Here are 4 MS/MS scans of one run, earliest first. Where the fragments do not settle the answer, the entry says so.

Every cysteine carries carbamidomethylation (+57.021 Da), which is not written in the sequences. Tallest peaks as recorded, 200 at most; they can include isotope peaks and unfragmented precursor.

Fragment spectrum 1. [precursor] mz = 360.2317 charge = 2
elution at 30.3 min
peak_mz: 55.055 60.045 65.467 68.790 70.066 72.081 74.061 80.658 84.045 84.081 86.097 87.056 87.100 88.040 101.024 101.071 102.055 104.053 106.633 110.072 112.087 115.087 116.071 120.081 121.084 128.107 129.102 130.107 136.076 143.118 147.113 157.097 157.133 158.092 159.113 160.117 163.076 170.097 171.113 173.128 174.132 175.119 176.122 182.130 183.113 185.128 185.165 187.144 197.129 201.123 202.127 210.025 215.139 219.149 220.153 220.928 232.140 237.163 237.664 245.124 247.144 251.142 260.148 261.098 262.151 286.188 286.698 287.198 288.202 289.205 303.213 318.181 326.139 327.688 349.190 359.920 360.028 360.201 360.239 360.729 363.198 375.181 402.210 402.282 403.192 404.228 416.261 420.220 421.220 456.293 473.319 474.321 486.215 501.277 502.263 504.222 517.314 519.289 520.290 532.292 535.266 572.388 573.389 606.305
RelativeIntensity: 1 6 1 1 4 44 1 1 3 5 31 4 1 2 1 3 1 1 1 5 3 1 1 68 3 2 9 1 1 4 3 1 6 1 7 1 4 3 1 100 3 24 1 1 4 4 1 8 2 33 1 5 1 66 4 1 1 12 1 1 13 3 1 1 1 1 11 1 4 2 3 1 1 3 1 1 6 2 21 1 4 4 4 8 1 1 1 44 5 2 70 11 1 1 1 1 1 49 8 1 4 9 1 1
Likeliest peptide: unidentified
Measured neutral mass: 718.449 Da

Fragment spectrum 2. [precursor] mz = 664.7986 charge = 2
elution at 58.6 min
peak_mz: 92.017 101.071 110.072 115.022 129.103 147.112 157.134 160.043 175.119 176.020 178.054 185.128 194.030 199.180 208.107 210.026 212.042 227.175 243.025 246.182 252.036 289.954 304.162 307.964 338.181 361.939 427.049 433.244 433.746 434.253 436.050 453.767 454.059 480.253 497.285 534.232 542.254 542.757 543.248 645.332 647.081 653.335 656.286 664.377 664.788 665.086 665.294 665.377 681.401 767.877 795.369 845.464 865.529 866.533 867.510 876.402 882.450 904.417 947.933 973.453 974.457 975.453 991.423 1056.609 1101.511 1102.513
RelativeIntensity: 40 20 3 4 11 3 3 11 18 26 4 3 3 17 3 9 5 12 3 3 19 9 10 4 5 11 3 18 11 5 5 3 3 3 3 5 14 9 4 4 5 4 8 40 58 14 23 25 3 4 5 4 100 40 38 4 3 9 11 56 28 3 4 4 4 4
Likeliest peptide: no peptide assigned
Measured neutral mass: 1327.583 Da

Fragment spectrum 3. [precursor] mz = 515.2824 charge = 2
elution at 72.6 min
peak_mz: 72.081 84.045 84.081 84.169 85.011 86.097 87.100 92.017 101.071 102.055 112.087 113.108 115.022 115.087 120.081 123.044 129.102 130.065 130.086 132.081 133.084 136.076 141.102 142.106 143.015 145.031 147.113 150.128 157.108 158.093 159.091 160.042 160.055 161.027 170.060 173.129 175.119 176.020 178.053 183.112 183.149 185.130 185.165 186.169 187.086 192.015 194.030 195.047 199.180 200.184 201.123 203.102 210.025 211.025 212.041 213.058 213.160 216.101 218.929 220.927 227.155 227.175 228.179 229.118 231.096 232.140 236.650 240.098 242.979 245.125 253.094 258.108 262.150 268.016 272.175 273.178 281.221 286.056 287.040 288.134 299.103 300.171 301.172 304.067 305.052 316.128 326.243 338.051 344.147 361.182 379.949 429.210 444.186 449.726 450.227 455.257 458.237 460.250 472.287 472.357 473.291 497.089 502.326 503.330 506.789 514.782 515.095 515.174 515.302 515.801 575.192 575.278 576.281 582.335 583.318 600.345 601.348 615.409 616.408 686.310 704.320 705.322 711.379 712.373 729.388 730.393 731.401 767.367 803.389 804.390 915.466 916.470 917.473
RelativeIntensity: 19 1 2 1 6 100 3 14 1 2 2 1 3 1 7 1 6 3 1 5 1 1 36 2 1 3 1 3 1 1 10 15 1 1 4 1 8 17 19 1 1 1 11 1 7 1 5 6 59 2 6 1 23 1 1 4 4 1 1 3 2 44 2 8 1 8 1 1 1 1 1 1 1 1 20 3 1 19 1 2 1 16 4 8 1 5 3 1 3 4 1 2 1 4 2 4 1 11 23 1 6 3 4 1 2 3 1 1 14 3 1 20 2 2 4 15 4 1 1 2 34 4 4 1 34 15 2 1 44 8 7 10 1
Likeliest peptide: IWEQPLSR as its M+1 isotope
Probability: 0.90
Modifications: none | Formula: C47H73N13O13 | Calculated monoisotopic mass: 1027.5451 Da | Measured neutral mass: 1028.550 Da (M+1 peak)
Peak annotations: 175.119 = y(1) +R | 262.150 = y(2) +S | 472.287 = y(4) +PL | 236.650 = y(4)++ | 600.345 = y(5) +Q | 729.388 = y(6) +E | 915.466 = y(7) +W | 458.237 = y(7)++ | 300.171 = b(2) +IW | 429.210 = b(3) +E | 157.108 = y(1)-H2O | 158.093 = y(1)-NH3 | 245.125 = y(2)-NH3 | 455.257 = y(4)-NH3 | 582.335 = y(5)-H2O | 583.318 = y(5)-NH3 | 711.379 = y(6)-H2O | 449.726 = y(7)-NH3++ | 272.175 = a(2) | 514.782 = precursor++ | 444.186 = internal WEQ | 84.045 = imm E-H2O | 86.097 = imm L/I | 101.071 = imm Q | 102.055 = imm E | 112.087 = imm R-NH3 | 159.091 = imm W | 87.100 = imm L/I isotope | 273.178 = a(2) isotope | 301.172 = b(2) isotope | 450.227 = y(7)-NH3++ isotope | 473.291 = y(4) isotope | 601.348 = y(5) isotope | 730.393 = y(6) isotope | 731.401 = y(6) 2nd isotope | 916.470 = y(7) isotope | 917.473 = y(7) 2nd isotope

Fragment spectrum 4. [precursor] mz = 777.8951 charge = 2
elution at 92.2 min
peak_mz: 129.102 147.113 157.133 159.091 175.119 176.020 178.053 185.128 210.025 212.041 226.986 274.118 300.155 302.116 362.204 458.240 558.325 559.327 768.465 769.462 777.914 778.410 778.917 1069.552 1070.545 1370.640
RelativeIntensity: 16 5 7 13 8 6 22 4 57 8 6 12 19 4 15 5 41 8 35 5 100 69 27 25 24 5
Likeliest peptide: unassigned
Measured neutral mass: 1553.776 Da

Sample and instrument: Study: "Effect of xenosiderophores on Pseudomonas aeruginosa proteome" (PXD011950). This one is from Pseudomonas aeruginosa PAO1. Sample details: strain: PAO1; material: cell lysate; medium: iron-starvation medium. The peptides come from proteins digested with trypsin. The mass spectrometer used for acquisition was Q Exactive.